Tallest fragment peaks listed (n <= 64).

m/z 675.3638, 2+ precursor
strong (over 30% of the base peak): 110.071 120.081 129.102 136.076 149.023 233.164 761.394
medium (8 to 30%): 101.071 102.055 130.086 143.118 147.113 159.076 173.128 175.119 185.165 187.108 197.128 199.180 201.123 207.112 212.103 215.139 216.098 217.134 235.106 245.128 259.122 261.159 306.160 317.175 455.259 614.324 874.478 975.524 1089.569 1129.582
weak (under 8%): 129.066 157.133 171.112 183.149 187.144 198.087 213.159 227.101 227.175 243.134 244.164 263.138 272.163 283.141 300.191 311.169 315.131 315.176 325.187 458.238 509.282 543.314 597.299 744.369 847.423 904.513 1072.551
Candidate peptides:
1. FINTIFPNLRD (99%)
Modified residues: none; Elemental formula: C63H96N16O17; Theoretical neutral mass: 1348.7139 Da; Share of listed intensity explained: 30%; Cleavages seen: 5 of 10; Observed mass: 1348.713 Da; Order not fixed by the main ion series: F1-I2, P7-D11
Peaks accounted for: imm(F) (120.081) | a2 (233.164) | b2 (261.159) | internal PNL (325.187) | b4-H2O (458.238) | y5-NH3 (597.299) | y5 (614.324) | y6-NH3 (744.369) | y6 (761.394) | y7 (874.478) | y8 (975.524) | y9-NH3 (1072.551) | y9 (1089.569)

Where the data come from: Source species: Schistosoma mansoni. Digestion was done with trypsin.